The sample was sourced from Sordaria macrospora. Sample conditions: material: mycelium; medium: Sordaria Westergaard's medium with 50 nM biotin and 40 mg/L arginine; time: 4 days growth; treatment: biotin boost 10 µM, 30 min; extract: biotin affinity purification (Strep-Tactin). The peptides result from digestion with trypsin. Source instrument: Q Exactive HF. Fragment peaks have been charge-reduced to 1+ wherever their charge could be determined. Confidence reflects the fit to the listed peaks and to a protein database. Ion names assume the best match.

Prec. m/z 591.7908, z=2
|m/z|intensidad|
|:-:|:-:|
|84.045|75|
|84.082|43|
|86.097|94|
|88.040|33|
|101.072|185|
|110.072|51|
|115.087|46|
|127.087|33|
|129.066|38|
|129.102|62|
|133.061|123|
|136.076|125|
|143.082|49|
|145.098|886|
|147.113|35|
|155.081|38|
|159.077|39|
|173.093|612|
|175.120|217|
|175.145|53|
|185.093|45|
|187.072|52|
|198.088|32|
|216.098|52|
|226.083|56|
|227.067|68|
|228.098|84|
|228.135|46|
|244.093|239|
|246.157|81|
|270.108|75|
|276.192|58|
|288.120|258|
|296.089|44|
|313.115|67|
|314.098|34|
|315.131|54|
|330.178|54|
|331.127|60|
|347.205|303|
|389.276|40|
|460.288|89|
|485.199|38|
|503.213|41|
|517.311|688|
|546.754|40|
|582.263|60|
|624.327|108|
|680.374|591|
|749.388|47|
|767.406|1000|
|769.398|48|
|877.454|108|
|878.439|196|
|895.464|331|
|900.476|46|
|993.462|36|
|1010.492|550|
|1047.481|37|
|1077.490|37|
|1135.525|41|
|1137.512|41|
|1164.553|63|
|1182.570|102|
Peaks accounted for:
mz,ion
767.406,y7
145.098,a2
517.311,y5
173.093,b2
680.374,y6
1010.492,y9
895.464,y8
347.205,y3
288.120,b3
244.093,int. DQ
175.120,y1
878.439,y8-NH3
101.072,immonium Q
136.076,immonium Y
877.454,y8-H2O
1182.570,parent
86.097,immonium L/I
460.288,y4
246.157,y2
270.108,b3-H2O
84.045,immonium Q-NH3
313.115,int. DQS-H2O
331.127,int. DQS
330.178,y3-NH3
315.131,int. ADQ
216.098,int. QS
187.072,int. AD
503.213,b5
159.077,int. AD-CO
155.081,b2-H2O
485.199,b5-H2O
993.462,y9-NH3
88.040,immonium D
198.088,int. QS-H2O
Call: TADQSYGITAR
Certainty: 0.99
Next best: nothing close
Modified residues: none | Theoretical neutral mass: 1181.5677 Da | Precursor error: -0.5 ppm | Species: Sordaria macrospora